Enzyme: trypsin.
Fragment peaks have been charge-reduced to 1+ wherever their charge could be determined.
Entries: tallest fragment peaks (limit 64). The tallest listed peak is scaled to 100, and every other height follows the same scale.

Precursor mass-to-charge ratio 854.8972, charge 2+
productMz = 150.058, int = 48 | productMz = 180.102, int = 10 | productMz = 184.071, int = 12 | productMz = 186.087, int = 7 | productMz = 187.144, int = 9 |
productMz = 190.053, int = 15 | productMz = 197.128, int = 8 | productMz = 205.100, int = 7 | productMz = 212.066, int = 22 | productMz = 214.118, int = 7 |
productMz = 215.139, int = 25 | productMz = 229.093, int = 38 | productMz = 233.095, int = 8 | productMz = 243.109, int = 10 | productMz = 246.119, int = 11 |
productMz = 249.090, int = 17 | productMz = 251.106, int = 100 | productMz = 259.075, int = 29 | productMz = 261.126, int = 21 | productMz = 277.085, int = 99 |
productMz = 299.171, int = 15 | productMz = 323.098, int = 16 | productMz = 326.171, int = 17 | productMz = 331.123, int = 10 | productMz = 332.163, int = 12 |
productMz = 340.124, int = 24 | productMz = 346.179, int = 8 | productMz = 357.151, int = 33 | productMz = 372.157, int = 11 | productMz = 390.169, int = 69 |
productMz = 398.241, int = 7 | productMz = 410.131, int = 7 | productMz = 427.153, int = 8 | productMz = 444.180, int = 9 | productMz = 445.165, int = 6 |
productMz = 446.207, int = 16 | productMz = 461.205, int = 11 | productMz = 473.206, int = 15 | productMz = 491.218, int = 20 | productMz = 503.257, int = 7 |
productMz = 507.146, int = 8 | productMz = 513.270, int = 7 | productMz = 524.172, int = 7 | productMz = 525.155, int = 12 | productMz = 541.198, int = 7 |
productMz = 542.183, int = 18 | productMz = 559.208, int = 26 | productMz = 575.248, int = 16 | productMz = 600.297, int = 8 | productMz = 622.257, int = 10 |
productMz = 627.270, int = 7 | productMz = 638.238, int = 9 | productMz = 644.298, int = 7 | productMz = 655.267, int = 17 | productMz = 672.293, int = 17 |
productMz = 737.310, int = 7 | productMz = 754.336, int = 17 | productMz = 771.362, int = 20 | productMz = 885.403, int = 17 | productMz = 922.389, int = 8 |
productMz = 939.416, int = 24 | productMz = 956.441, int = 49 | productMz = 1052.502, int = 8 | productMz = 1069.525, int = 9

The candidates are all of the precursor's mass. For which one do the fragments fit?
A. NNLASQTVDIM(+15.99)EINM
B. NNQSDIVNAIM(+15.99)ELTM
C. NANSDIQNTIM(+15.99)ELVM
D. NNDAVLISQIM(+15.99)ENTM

The answer is B, NNQSDIVNAIM(+15.99)ELTM.

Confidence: 99%
Identified fragments: 150.058 is y1 | 186.087 is internal-NA | 187.144 is internal-LT-CO | 197.128 is internal-LT-H2O | 212.066 is b2-NH3 | 214.118 is internal-VN | 215.139 is internal-LT | 229.093 is b2 | 233.095 is y2-H2O | 243.109 is internal-NQ | 249.090 is internal-M(+15.99)E-CO | 251.106 is y2 | 259.075 is internal-M(+15.99)E-H2O | 261.126 is internal-IM(+15.99) | 277.085 is internal-M(+15.99)E | 299.171 is internal-NAI | 331.123 is internal-QSD | 332.163 is internal-AIM(+15.99) | 340.124 is b3-NH3 | 346.179 is y3-H2O | 357.151 is b3 | 372.157 is internal-IM(+15.99)E-H2O | 390.169 is internal-IM(+15.99)E | 398.241 is internal-IVNA | 427.153 is b4-NH3 | 444.180 is b4 | 445.165 is internal-NQSD | 446.207 is internal-NAIM(+15.99) | 461.205 is internal-AIM(+15.99)E | 491.218 is internal-M(+15.99)ELT | 541.198 is b5-H2O | 542.183 is b5-NH3 | 559.208 is b5 | 622.257 is y5-H2O | 644.298 is a6 | 655.267 is b6-NH3 | 672.293 is b6 | 754.336 is b7-NH3 | 771.362 is b7 | 885.403 is b8 | 939.416 is b9-NH3 | 956.441 is b9 | 1052.502 is b10-NH3 | 1069.525 is b10